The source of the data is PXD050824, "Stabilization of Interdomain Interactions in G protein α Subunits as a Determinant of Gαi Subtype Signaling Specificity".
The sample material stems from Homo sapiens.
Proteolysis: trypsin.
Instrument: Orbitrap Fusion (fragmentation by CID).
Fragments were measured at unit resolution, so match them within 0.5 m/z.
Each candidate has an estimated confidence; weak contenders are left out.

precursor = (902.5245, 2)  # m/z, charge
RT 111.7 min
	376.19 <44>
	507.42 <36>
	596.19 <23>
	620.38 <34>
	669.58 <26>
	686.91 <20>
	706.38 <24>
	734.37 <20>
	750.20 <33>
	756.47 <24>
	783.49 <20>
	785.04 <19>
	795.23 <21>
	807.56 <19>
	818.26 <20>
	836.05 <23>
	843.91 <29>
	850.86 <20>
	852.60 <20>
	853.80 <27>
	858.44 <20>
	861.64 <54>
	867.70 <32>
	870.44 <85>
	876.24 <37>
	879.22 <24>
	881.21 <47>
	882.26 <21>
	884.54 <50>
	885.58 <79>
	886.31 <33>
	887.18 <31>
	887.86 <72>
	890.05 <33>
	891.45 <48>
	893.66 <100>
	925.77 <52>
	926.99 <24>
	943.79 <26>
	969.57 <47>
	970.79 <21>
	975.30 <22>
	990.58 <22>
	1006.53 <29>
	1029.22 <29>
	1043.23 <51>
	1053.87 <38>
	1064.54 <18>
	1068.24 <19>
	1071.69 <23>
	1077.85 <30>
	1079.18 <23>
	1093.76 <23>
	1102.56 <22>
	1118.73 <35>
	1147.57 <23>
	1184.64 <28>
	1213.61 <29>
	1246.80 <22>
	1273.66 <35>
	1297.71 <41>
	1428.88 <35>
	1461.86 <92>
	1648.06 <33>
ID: (+229.16)-ISQQQEQLLMK(+229.16)
Chance of being right: 99%
Alternatives: none found
Mods: a TMT 6/10/11-plex tag on the N-terminus and a TMT 6/10/11-plex tag on K11
Theoretical neutral mass: 1803.0330 Da
Matched intensity: 25%
Bonds covered: 9 of 10
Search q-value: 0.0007
From protein: Calmodulin-regulated spectrin-associated protein 1 (CAMSAP1, Q5T5Y3)
Position in protein: 1041-1051
Organism: Homo sapiens
Precursor neutral mass: 1803.034 Da
Residues whose order the peaks leave open: S2-Q3
Annotation:
* 893.66 = precursor-H2O++
* 1461.86 = y10+
* 861.64 = y5+
* 1297.71 = b9+
* 507.42 = y2+
* 1428.88 = b10+
* 1118.73 = y7+
* 620.38 = y3+
* 1184.64 = b8+
* 669.58 = b4-NH3+
* 1071.69 = b7+
* 1246.80 = y8+
* 990.58 = y6+